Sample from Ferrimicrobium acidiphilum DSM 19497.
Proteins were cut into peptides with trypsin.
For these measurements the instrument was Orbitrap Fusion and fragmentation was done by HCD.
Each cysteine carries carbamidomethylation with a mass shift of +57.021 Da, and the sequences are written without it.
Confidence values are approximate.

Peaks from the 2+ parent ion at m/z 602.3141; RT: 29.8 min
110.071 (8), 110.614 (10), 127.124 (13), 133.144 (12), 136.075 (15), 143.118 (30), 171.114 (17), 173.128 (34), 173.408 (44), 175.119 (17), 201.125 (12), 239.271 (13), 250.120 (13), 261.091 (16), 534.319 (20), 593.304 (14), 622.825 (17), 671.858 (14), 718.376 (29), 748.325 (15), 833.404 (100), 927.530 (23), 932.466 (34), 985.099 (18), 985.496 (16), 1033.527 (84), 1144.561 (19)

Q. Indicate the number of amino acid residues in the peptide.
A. A total of 11 residues.

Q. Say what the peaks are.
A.
175.12 y1
718.38 y6
833.40 y7
932.47 y8
1033.53 y9
171.11 b2
143.12 a2
593.30 prec-H2O^2+
173.13 internal-VT-CO
201.13 internal-VT

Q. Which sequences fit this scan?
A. AVTVDDISIDR (high)